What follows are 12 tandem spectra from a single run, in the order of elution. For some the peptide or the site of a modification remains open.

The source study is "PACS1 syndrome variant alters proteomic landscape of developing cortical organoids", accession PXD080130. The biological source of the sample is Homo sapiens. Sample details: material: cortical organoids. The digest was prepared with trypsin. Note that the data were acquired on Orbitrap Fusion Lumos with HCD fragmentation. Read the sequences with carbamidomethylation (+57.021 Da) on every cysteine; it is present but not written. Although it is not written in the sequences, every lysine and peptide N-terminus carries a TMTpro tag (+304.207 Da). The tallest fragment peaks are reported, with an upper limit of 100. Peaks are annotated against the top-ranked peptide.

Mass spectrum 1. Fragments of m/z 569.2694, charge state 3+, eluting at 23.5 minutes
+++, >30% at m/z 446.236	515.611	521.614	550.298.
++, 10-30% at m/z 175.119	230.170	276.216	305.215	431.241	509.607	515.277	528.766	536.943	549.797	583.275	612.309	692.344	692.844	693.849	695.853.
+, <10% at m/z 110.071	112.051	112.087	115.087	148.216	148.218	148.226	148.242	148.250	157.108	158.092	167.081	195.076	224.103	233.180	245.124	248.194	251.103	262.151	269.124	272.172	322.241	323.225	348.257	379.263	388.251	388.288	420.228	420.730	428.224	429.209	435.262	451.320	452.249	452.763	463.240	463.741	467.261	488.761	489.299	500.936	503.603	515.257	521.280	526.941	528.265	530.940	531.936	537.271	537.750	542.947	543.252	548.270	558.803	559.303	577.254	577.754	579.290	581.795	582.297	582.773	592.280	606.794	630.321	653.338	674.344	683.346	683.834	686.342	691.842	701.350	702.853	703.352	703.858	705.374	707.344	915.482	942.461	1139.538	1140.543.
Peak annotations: 175.119 y1; 262.151 y2; 446.236 y4; 577.254 y10(2+); 452.249 b1; 463.240 b5(2+); 157.108 y1-H2O; 158.092 y1-NH3; 245.124 y2-NH3; 428.224 y4-H2O; 429.209 y4-NH3; 515.257 y5-H3PO4; 612.309 y6-H3PO4; 683.346 y7-H3PO4; 420.228 y8-H3PO4(2+); 528.265 y10-H3PO4(2+); 489.299 b2-CH4SO; 705.374 b4-CH4SO; 581.795 b8-H3PO4(2+); 630.321 b9-H3PO4(2+); 112.087 imm(R-NH3); 305.215 cleaved tag; 420.730 y8-H3PO4(2+) M+1; 577.754 y10(2+) M+1
Peptide call: M[Oxidation]TSERAPS[Phospho]PSSR (99%)
Calculated mass: 1704.7827 Da
Species: Homo sapiens

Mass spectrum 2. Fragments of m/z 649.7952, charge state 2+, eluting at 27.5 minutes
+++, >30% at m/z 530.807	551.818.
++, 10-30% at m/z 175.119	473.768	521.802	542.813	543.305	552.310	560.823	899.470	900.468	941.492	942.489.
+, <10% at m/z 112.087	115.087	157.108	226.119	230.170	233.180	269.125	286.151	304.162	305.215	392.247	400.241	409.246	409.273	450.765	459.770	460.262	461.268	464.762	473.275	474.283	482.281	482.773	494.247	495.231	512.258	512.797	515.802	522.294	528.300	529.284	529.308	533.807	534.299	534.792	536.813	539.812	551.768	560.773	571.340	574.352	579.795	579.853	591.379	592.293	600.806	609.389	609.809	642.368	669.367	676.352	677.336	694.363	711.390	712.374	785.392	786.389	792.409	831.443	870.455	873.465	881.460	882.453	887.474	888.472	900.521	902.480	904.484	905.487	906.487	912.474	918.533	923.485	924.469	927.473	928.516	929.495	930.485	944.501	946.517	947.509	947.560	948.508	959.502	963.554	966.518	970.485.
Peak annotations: 175.119 y1; 304.162 y2; 460.262 y3; 392.247 b1; 157.108 y1-H2O; 286.151 y2-H2O; 529.284 y4-H3PO4; 642.368 y5-H3PO4; 461.268 b2-H3PO4; 574.352 b3-H3PO4; 600.806 precursor-H3PO4(2+); 112.087 imm(R-NH3); 305.215 cleaved tag
Peptide call: SS[Phospho]LS[Phospho]RER (85%)
Calculated mass: 1297.5753 Da
Species: Homo sapiens

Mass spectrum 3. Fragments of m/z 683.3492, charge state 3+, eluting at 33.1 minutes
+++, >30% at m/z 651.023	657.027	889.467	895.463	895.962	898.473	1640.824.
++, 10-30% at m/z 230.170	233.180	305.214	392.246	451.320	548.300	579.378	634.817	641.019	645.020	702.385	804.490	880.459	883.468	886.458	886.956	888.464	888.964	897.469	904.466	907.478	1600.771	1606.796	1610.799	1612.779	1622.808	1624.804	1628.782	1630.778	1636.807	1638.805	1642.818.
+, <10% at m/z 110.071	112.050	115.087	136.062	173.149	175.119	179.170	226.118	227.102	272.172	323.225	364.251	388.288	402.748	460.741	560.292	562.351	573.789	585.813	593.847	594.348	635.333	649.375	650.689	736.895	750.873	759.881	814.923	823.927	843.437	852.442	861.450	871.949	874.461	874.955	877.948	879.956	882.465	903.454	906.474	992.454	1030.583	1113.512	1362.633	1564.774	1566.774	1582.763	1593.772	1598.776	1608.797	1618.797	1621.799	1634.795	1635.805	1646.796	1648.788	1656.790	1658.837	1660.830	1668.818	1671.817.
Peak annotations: 451.320 y1; 579.378 y2; 804.490 y4; 402.748 y4(2+); 1030.583 y6; 593.847 y7(2+); 1656.790 y11; 392.246 b1; 562.351 y2-NH3; 548.300 b3-H3PO4; 635.333 b4-H3PO4; 460.741 b6-H3PO4(2+); 573.789 b8-H3PO4(2+); 364.251 a1; 650.689 precursor-H3PO4(3+); 305.214 cleaved tag; 594.348 y7(2+) M+1
Peptide call: SS[Phospho]SSERPEPQQK (40%) / SSS[Phospho]SERPEPQQK (35%) / SSSS[Phospho]ERPEPQQK (15%)
Species: Homo sapiens

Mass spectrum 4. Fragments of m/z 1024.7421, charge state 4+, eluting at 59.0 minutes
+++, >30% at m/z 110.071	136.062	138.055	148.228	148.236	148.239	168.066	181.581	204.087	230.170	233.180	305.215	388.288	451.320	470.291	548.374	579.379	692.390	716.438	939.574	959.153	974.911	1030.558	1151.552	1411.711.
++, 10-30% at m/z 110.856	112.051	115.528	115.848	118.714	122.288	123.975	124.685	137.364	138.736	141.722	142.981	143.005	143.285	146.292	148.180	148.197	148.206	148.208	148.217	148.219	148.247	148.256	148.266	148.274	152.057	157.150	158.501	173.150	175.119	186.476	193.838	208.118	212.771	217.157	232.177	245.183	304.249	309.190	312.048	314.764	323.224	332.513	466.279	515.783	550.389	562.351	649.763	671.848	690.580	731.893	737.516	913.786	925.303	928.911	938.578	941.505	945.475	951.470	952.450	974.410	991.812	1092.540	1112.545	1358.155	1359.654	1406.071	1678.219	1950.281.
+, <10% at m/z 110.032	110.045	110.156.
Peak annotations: 451.320 y1; 579.379 y2; 716.438 y3; 1030.558 y6; 515.783 y6(2+); 737.516 b1; 939.574 b3; 470.291 b3(2+); 671.848 b7(2+); 562.351 y2-NH3; 941.505 y5-H2O; 1411.711 b8-H3PO4; 110.071 imm(H); 305.215 cleaved tag
Peptide call: KSDGACDS[Phospho]PSS[Phospho]DKENSSQIAQDHQK (30%) / KSDGACDS[Phospho]PS[Phospho]SDKENSSQIAQDHQK (25%) / KSDGACDS[Phospho]PSSDKENSS[Phospho]QIAQDHQK (15%) / KSDGACDS[Phospho]PSSDKENS[Phospho]SQIAQDHQK (15%)
Species: Homo sapiens

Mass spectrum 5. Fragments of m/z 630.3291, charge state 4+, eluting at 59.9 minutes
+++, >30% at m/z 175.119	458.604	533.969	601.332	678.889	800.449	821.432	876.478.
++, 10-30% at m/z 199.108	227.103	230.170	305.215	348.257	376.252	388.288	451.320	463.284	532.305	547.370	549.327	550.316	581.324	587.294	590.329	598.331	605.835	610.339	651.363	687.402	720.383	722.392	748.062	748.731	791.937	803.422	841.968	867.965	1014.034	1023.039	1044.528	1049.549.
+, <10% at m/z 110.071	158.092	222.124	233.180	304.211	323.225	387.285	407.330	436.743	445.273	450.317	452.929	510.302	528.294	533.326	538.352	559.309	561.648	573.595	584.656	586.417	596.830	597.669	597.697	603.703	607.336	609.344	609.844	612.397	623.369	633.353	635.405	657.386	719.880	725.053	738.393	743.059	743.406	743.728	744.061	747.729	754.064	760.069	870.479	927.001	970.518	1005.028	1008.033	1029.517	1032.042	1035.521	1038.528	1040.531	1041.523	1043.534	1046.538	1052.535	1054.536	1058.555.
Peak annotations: 175.119 y1; 587.294 y4; 510.302 y5(2+); 687.402 y8(2+); 458.604 y8(3+); 800.449 y10(2+); 533.969 y10(3+); 376.252 b1; 463.284 b2; 550.316 b3; 651.363 b4; 738.393 b5; 158.092 y1-NH3; 678.889 y8-NH3(2+); 743.406 y9-NH3(2+); 791.937 y10-NH3(2+); 841.968 y11-H3PO4(2+); 1023.039 y15-H3PO4(2+); 445.273 b2-H2O; 532.305 b3-H2O; 633.353 b4-H2O; 720.383 b5-H2O; 821.432 b6-H3PO4; 348.257 a1; 623.369 a4; 605.835 precursor-H3PO4(4+); 199.108 internal PT; 227.103 internal PE; 305.215 cleaved tag
Peptide call: ASSTST[Phospho]PEPTRKPWER (98%)
Calculated mass: 2517.2874 Da
Species: Homo sapiens

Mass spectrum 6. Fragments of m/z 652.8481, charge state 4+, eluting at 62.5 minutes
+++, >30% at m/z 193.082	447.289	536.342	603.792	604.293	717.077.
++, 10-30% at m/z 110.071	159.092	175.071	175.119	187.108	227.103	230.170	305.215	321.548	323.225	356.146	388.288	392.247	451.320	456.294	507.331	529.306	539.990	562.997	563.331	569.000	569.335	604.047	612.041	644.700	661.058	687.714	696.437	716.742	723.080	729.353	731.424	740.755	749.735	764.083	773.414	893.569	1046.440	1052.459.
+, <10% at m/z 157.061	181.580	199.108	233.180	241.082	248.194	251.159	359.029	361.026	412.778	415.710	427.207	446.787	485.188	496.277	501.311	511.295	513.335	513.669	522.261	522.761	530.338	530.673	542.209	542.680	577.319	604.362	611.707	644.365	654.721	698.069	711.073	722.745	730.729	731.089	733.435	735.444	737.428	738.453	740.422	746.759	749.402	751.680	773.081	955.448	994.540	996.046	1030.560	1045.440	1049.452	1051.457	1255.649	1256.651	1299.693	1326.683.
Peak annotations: 193.082 y2; 392.247 b1; 412.778 b2(2+); 496.277 b3(2+); 539.990 b6(3+); 569.000 b7(3+); 644.365 b9(3+); 1030.560 b10(2+); 749.402 b12(3+); 773.081 b13(3+); 175.071 y2-H2O; 893.569 b3-H3PO4; 447.289 b3-H3PO4(2+); 356.146 internal PEE; 485.188 internal PEEE; 542.209 internal PEEEG; 305.215 cleaved tag; 569.335 b7(3+) M+1
Peptide call: SKS[Phospho]PPKSPEEEGAVSS (90%) / SKSPPKS[Phospho]PEEEGAVSS (10%)
Calculated mass: 2607.3615 Da
Species: Homo sapiens

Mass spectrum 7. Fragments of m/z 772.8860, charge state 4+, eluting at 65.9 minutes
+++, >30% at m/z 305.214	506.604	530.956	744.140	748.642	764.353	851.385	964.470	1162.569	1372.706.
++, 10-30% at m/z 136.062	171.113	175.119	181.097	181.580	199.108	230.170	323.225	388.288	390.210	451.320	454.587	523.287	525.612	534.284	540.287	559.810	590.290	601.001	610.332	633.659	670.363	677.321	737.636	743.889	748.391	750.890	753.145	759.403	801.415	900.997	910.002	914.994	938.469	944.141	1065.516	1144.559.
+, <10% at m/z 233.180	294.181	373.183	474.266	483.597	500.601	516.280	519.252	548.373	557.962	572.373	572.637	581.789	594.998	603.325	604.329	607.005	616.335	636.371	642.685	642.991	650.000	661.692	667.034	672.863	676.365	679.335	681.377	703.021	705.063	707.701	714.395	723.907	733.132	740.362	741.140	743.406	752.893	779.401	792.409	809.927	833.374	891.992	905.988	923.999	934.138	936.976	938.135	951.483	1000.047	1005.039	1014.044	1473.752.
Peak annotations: 175.119 y1; 390.210 y3; 519.252 y4; 590.290 y5; 677.321 y6; 764.353 y7; 851.385 y8; 964.470 y9; 1065.516 y10; 1162.569 y11; 581.789 y11(2+); 1372.706 y13; 1473.752 y14; 559.810 b7(2+); 603.325 b8(2+); 681.377 b9(2+); 454.587 b9(3+); 483.597 b10(3+); 642.991 b14(3+); 373.183 y3-NH3; 833.374 y8-H2O; 1144.559 y11-H2O; 936.976 y18-H3PO4(2+); 672.863 b9-NH3(2+); 759.403 b11-H3PO4(2+); 809.927 b12-H3PO4(2+); 914.994 b14-H3PO4(2+); 1014.044 b16-H3PO4(2+); 748.391 precursor-H3PO4(4+); 305.214 cleaved tag; 748.642 precursor-H3PO4(4+) M+1
Peptide call: LREQGTESRSS[Phospho]TPLPTISSSAENTR (60%) / LREQGTESRS[Phospho]STPLPTISSSAENTR (30%) / LREQGTESRSST[Phospho]PLPTISSSAENTR (5%)
Species: Homo sapiens

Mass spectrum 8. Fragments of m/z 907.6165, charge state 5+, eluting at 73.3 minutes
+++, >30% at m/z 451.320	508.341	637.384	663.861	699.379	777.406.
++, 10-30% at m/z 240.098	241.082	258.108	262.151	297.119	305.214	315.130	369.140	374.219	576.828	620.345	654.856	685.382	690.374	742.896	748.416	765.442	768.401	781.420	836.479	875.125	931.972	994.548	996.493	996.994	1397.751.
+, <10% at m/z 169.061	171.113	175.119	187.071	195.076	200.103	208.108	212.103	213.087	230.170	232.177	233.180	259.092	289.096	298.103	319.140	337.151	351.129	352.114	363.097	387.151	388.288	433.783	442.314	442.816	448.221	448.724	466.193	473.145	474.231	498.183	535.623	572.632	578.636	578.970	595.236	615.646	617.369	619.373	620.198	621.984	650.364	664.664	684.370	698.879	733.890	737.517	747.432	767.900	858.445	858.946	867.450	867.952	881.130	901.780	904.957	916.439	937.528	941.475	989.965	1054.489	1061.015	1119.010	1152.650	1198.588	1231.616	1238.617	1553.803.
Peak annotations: 451.320 y1; 508.341 y2; 637.384 y3; 765.442 y4; 836.479 y5; 937.528 y6; 994.548 y7; 1238.617 y9; 737.517 b1; 433.783 b2(2+); 1152.650 b6; 576.828 b6(2+); 620.345 b7(2+); 663.861 b8(2+); 1397.751 b9; 699.379 b9(2+); 742.896 b10(2+); 989.965 b14(2+); 1054.489 b15(2+); 1119.010 b16(2+); 619.373 y3-H2O; 747.432 y4-H2O; 748.416 y4-NH3; 374.219 y4-H2O(2+); 654.856 b8-H2O(2+); 690.374 b9-H2O(2+); 733.890 b10-H2O(2+); 1553.803 b11-H3PO4; 777.406 b11-H3PO4(2+); 916.439 b13-H2O(2+); 169.061 internal EG-H2O; 171.113 internal IG; 187.071 internal EG; 200.103 internal AQ; 240.098 internal EQ-H2O; 241.082 internal EE-H2O; 258.108 internal EQ; 259.092 internal EE; 289.096 internal GAC; 297.119 internal EQG-H2O; 315.130 internal EQG; 363.097 internal CSD; 369.140 internal EEQ-H2O; 387.151 internal EEQ; 305.214 cleaved tag
Peptide call: KEGGGDSSASS[Phospho]PTEEEQEQGEIGACSDEGTAQEGK (85%) / KEGGGDSSAS[Phospho]SPTEEEQEQGEIGACSDEGTAQEGK (10%)
Calculated mass: 4533.0432 Da
Species: Homo sapiens

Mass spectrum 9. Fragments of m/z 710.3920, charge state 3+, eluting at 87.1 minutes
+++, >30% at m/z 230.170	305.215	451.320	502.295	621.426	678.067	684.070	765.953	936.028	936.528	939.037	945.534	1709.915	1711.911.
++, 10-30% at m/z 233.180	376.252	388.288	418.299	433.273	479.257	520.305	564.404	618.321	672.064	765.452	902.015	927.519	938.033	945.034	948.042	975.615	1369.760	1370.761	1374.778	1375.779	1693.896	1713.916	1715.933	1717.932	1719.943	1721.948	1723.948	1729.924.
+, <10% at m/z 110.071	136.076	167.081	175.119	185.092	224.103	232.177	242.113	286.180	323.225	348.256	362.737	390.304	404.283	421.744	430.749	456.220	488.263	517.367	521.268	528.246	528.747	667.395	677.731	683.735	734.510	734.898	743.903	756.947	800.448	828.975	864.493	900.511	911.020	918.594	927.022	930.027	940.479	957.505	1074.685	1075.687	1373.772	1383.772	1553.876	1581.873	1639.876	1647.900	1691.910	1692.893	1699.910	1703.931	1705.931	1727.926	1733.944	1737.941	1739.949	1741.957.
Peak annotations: 451.320 y1; 564.404 y2; 621.426 y3; 734.510 y4; 918.594 y6; 975.615 y7; 1074.685 y8; 765.452 y12(2+); 376.252 b1; 433.273 b2; 528.246 b7(2+); 502.295 b3-H3PO4; 421.744 b6-H3PO4(2+); 957.505 b7-H3PO4; 479.257 b7-H3PO4(2+); 348.256 a1; 677.731 precursor-H3PO4(3+); 224.103 internal GPS-H2O; 242.113 internal GPS; 456.220 internal PSRD; 305.215 cleaved tag; 528.747 b7(2+) M+1; 1075.687 y8 M+1
Peptide call: AGS[Phospho]PSRDVGPSLGLK (85%) / AGSPS[Phospho]RDVGPSLGLK (10%)
Calculated mass: 2128.1539 Da
Species: Homo sapiens

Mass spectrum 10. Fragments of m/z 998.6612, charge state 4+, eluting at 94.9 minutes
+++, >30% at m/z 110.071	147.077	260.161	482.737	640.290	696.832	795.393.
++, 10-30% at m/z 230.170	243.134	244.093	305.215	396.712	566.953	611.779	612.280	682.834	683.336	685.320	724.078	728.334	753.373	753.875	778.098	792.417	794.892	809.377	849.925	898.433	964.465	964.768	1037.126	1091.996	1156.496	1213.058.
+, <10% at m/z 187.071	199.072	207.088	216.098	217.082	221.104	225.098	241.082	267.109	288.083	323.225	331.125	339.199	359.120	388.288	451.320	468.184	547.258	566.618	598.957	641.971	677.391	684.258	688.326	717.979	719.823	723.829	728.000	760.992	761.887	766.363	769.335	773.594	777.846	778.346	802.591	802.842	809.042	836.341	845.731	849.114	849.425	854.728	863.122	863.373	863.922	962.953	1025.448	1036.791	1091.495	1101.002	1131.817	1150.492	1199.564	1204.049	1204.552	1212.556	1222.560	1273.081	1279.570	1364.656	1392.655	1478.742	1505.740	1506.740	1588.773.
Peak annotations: 147.077 y1; 260.161 y2; 677.391 b3; 339.199 b3(2+); 792.417 b4; 396.712 b4(2+); 964.465 b6; 482.737 b6(2+); 547.258 b7(2+); 1222.560 b8; 611.779 b8(2+); 1279.570 b9; 640.290 b9(2+); 1392.655 b10; 696.832 b10(2+); 1505.740 b11; 753.373 b11(2+); 243.134 y2-NH3; 1588.773 b12-H3PO4; 794.892 b12-H3PO4(2+); 1364.656 a10; 187.071 internal EG; 199.072 internal DT-H2O; 207.088 internal HS-H2O; 216.098 internal SQ; 217.082 internal DT; 225.098 internal HS; 244.093 internal QD; 267.109 internal EH; 288.083 internal DDG; 331.125 internal SQD; 359.120 internal ADDG; 468.184 internal HSQD; 110.071 imm(H); 305.215 cleaved tag; 612.280 b8(2+) M+1; 753.875 b11(2+) M+1; 795.393 b12-H3PO4(2+) M+1; 1506.740 b11 M+1
Peptide call: TRDDGDEEGLLT[Phospho]HS[Phospho]EEELEHSQDTDADDGALQ (45%) / TRDDGDEEGLLT[Phospho]HSEEELEHS[Phospho]QDTDADDGALQ (25%) / TRDDGDEEGLLT[Phospho]HSEEELEHSQDT[Phospho]DADDGALQ (10%)
Species: Homo sapiens

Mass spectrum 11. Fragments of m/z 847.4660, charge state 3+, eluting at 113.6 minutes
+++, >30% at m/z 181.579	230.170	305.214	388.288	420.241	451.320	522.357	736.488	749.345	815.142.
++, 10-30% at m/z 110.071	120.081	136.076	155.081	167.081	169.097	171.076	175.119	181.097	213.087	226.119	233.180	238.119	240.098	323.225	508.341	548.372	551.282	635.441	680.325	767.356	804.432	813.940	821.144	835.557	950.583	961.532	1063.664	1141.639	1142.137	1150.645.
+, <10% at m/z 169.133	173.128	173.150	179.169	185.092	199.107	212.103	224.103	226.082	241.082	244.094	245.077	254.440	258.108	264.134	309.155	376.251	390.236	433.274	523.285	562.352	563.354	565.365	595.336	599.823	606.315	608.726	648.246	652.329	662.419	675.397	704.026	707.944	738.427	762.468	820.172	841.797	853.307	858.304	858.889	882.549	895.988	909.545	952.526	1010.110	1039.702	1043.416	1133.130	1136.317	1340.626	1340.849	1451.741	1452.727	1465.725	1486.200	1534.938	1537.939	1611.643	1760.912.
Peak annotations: 451.320 y1; 522.357 y2; 635.441 y3; 736.488 y4; 835.557 y5; 950.583 y6; 1063.664 y7; 420.241 b1; 551.282 b2; 680.325 b3; 749.345 b4-H3PO4; 804.432 b9-H3PO4(2+); 523.285 a2; 652.329 a3; 841.797 precursor-NH3(3+); 762.468 internal TKLD; 305.214 cleaved tag
Peptide call: DMES[Phospho]PTKLDVTLAK (70%) / DMESPT[Phospho]KLDVTLAK (25%)
Species: Homo sapiens

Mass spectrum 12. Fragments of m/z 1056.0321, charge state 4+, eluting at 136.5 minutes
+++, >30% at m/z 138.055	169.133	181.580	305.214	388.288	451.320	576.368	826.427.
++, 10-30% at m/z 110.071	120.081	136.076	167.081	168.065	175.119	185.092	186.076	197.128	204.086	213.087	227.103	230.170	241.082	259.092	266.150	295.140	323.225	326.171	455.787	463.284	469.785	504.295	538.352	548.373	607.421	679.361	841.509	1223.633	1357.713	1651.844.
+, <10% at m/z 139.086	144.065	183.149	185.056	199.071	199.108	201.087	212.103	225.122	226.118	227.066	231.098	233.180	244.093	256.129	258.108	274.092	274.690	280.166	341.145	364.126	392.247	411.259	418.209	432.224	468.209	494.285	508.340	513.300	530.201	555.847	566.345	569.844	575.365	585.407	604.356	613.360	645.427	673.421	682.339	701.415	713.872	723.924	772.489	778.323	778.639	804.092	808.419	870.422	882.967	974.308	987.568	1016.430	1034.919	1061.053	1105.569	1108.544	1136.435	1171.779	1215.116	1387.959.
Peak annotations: 451.320 y1; 607.421 y2; 987.568 y5; 494.285 y5(2+); 1357.713 y9; 679.361 y9(2+); 392.247 b1; 463.284 b2; 576.368 b3; 673.421 b4; 772.489 b5; 713.872 y10-H3PO4(2+); 1651.844 y12-H3PO4; 826.427 y12-H3PO4(2+); 882.967 y13-H3PO4(2+); 1061.053 y16-H3PO4(2+); 1223.633 y19-H3PO4(2+); 841.509 b6-H3PO4; 1105.569 b8-H2O; 548.373 a3; 645.427 a4; 256.129 internal SAP; 326.171 internal PVE; 364.126 internal PVS[Phospho]; 682.339 internal PVEIEN; 110.071 imm(H); 305.214 cleaved tag
Peptide call: SALPVS[Phospho]PSISSAPVPVEIENLPQS[Phospho]PGTDQHDRK (90%)
Calculated mass: 4220.1053 Da
Species: Homo sapiens